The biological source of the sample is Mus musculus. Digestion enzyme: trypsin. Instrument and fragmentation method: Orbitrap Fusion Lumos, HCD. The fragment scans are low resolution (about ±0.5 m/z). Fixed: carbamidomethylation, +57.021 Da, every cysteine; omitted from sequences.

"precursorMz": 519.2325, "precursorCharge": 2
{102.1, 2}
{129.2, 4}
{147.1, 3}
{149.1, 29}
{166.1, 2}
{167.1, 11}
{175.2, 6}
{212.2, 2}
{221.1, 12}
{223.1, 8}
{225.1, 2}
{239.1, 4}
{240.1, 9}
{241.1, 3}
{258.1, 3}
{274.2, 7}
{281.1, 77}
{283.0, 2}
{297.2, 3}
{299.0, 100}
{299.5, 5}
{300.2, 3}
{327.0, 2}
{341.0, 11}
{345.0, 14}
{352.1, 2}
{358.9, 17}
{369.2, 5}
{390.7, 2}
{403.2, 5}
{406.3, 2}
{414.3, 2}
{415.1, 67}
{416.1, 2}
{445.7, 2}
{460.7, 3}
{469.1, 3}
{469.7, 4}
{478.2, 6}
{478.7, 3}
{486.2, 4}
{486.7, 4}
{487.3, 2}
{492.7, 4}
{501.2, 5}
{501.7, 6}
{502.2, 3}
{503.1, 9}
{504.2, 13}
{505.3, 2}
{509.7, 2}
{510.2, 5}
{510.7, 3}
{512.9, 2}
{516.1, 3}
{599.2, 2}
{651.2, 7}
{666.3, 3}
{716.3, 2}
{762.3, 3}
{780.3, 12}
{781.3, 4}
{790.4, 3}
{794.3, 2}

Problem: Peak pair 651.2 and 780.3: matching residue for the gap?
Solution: A gap of 129.1 fits glutamate (E), residue mass 129.0.

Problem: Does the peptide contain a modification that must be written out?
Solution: Yes. Modification list: oxidation on M4.

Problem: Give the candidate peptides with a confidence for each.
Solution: EQEM[+15.9949]TEVR
Probability: 0.99

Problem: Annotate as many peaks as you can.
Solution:
- 504.2: y4
- 780.3: y6
- 240.1: b2-H2O
- 651.2: y5
- 274.2: y2
- 175.2: y1
- 403.2: y3
- 369.2: b3-H2O
- 781.3: y6 M+1
- 486.2: y4-H2O
- 516.1: b4-H2O
- 762.3: y6-H2O
- 258.1: b2
- 505.3: y4 M+1
- 390.7: y6^2
- 102.1: a1